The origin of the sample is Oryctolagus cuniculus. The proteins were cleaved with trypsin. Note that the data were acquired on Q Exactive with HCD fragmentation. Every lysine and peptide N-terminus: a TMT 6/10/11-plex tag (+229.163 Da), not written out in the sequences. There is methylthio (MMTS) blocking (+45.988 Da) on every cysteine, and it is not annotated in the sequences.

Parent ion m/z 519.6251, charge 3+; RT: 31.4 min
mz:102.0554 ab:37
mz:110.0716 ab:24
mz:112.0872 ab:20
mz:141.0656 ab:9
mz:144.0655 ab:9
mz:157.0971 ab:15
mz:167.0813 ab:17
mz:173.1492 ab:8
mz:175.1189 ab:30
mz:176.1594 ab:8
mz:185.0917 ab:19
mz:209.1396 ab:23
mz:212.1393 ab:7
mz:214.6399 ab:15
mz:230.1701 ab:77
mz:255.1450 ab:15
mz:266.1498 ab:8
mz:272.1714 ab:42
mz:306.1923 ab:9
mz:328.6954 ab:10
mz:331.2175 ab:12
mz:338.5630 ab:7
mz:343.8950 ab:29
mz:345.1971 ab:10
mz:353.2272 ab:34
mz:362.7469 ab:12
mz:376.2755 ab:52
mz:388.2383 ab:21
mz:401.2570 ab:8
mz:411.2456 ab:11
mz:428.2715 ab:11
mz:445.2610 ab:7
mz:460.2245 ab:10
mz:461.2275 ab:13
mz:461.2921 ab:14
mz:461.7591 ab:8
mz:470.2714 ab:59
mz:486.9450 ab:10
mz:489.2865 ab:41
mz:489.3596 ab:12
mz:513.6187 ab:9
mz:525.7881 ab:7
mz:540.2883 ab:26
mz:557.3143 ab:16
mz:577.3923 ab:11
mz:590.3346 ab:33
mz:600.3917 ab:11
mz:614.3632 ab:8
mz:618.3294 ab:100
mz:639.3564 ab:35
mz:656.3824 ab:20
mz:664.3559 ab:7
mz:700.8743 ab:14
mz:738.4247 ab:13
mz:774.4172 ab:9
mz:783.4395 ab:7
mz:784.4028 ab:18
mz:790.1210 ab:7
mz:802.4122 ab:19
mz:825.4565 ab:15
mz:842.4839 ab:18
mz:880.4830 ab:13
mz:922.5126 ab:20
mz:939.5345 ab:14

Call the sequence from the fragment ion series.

For the precursor at m/z 519.6251 in charge state 3+, the neutral mass is 1555.853 Da.

With water plus a proton (19.018) as the starting point, the y ladder from the C-terminus reads:
y1 175.1189: +156.1011 = R
y2 272.1714: +97.0525 = P
y3 428.2715: +156.1001 = R
y4 557.3143: +129.0428 = E
y5 656.3824: +99.0681 = V
y7 842.4839: +186.1015 = a mass that would fit S + V
y8 939.5345: +97.0506 = P
Last y ion to MH+: 617.33 = a gap (residues unknown)

The b ladder begins at 1.007 (a proton) and is read from the N-terminus:
b1 331.2175: +330.2102 = T with the terminal +229.16
b2 388.2383: +57.0208 = G
b3 489.2865: +101.0482 = T
b4 618.3294: +129.0429 = E
b6 802.4122: +184.0828 = a mass that would fit P + S

From b 802.4122, y 842.4839 and the neutral mass: 87.03 = S
From b 802.4122, y 656.3824 and the neutral mass: 99.07 = V

The spectrum matches TGTEPSVVERPR, whose calculated mass is 1555.852 Da.

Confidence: 0.99
Marked peaks: 175.12 -> y1, 272.17 -> y2, 428.27 -> y3, 214.64 -> y3²⁺, 557.31 -> y4, 656.38 -> y5, 328.70 -> y5²⁺, 842.48 -> y7, 939.53 -> y8, 470.27 -> y8²⁺, 331.22 -> b1, 388.24 -> b2, 489.29 -> b3, 618.33 -> b4, 802.41 -> b6, 255.15 -> y2-NH3, 411.25 -> y3-NH3, 540.29 -> y4-NH3, 639.36 -> y5-NH3, 738.42 -> y6-NH3, 825.46 -> y7-NH3, 922.51 -> y8-NH3, 461.76 -> y8-NH3²⁺, 525.79 -> y9-H2O²⁺, 784.40 -> b6-H2O, 461.29 -> a3, 590.33 -> a4, 774.42 -> a6, 513.62 -> p-H2O³⁺, 157.10 -> internal PS-CO, 167.08 -> internal PS-H2O, 185.09 -> internal PS, 102.06 -> immonium E, 112.09 -> immonium R-NH3, 230.17 -> cleaved tag